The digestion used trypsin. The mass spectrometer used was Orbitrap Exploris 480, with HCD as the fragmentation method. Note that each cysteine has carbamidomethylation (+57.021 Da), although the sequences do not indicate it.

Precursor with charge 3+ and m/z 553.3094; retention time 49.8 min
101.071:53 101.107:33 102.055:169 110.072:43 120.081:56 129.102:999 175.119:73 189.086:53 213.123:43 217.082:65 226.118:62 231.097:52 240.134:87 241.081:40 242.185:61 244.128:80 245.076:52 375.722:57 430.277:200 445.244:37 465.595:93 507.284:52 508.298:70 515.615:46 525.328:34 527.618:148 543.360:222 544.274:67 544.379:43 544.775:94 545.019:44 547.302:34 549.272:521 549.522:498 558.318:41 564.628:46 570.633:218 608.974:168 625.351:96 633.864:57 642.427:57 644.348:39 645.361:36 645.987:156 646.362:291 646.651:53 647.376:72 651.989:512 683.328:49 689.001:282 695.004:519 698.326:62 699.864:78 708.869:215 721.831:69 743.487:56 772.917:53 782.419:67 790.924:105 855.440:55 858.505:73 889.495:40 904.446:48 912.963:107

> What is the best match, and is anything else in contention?
LKEDADKDTVLGVVR
Probability correct: 99%

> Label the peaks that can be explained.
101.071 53 ?
101.107 33 imm. K
102.055 169 imm. E
110.072 43 ?
120.081 56 ?
129.102 999 ?
175.119 73 y1
189.086 53 ?
213.123 43 ?
217.082 65 ?
226.118 62 ?
231.097 52 ?
240.134 87 ?
241.081 40 ?
242.185 61 b2
244.128 80 ?
245.076 52 ?
375.722 57 ?
430.277 200 y4
445.244 37 ?
465.595 93 ?
507.284 52 ?
508.298 70 ?
515.615 46 y14+++
525.328 34 ?
527.618 148 ?
543.360 222 y5
544.274 67 ?
544.379 43 ?
544.775 94 ?
545.019 44 ?
547.302 34 p-H2O+++
549.272 521 b10-H2O++
549.522 498 ?
558.318 41 ?
564.628 46 ?
570.633 218 ?
608.974 168 ?
625.351 96 ?
633.864 57 ?
642.427 57 y6
644.348 39 y12++
645.361 36 ?
645.987 156 ?
646.362 291 ?
646.651 53 ?
647.376 72 ?
651.989 512 ?
683.328 49 ?
689.001 282 ?
695.004 519 ?
698.326 62 ?
699.864 78 y13-H2O++
708.869 215 y13++
721.831 69 ?
743.487 56 ?
772.917 53 y14++
782.419 67 ?
790.924 105 ?
855.440 55 ?
858.505 73 y8
889.495 40 ?
904.446 48 ?
912.963 107 ?